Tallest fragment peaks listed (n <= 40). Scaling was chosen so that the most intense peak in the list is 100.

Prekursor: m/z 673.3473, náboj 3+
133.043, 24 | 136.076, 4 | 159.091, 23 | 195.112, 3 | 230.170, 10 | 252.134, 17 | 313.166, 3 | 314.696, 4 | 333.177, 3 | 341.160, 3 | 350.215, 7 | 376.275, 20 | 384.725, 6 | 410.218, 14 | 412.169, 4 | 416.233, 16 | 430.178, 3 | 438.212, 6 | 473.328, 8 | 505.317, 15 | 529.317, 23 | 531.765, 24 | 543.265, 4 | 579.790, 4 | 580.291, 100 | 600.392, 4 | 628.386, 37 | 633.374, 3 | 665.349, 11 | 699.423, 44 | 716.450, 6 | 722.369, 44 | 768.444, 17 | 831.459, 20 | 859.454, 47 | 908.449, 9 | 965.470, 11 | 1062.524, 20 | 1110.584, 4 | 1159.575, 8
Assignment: (tmt)-ADLVAC(cam)PPGWGC(cam)EK(tmt)
Assignment confidence: high, 99%
PTMs: a TMT 6/10/11-plex tag on the N-terminus, carbamidomethylation on C6, carbamidomethylation on C12 and a TMT 6/10/11-plex tag on K14
Theoretical neutral mass: 2017.0167 Da
Share of listed intensity explained: 86%
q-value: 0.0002
Neutral mass: 2017.020 Da
Identified fragments: 376.275 y1 +K(tmt); 505.317 y2 +E; 665.349 y3 +C(cam); 333.177 y3^2; 722.369 y4 +G; 908.449 y5 +W; 965.470 y6 +G; 1062.524 y7 +P; 531.765 y7^2; 1159.575 y8 +P; 580.291 y8^2; 416.233 b2 +(tmt)-AD; 529.317 b3 +L; 628.386 b4 +V; 699.423 b5 +A; 859.454 b6 +C(cam); 1110.584 b9 +PPG; 600.392 a4; 831.459 a6; 195.112 internal-PP; 252.134 internal-PPG; 341.160 internal-PGW; 438.212 internal-PPGW; 133.043 C(cam) immonium; 159.091 W immonium; 230.170 intact tag

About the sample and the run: The biological material was derived from Oceanidesulfovibrio marinus. Sample details: run type: fraction series; strain: CS1; material: cells. The protease here was trypsin. Acquired on Q Exactive Plus with HCD.